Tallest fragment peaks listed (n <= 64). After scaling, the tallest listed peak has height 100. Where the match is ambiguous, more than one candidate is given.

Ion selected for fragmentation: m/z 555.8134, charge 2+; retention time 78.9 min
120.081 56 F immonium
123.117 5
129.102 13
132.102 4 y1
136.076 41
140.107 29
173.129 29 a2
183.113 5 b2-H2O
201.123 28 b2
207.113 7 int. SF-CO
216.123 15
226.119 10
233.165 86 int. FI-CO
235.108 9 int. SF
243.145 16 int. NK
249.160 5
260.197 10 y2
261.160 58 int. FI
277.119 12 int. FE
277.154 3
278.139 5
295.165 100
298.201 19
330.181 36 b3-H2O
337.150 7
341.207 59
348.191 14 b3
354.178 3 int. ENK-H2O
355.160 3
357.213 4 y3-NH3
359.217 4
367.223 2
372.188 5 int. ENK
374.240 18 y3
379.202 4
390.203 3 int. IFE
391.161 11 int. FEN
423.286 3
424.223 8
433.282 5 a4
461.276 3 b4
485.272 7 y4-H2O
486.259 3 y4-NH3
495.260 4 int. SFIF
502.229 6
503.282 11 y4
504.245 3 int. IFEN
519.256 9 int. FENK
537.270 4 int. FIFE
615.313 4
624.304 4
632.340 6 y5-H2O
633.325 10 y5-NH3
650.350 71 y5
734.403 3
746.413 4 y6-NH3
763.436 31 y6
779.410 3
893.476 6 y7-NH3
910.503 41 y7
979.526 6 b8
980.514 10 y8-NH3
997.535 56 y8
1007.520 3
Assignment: ISFIFENKI
How sure: almost certain
Next best: nothing close
Molecular formula: C54H83N11O14
Calculated monoisotopic mass: 1109.6121 Da
Precursor error: +0.1 ppm
Cleavages seen: 8 of 8
Source protein: Myotubularin-related protein 13 (SBF2, Q86WG5)
Taxon: Homo sapiens
Observed mass: 1109.612 Da

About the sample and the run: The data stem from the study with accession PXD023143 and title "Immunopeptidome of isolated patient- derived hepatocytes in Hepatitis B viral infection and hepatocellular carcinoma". The sample is from Homo sapiens. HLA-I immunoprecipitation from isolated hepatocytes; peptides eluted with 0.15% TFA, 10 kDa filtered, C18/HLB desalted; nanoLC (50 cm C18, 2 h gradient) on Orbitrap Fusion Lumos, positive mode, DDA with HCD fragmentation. Experimental condition: extract: HLA-I bound peptides (immunoprecipitation). There was no protease digestion in this experiment. Fragmentation by HCD; spectra measured on Orbitrap Fusion Lumos.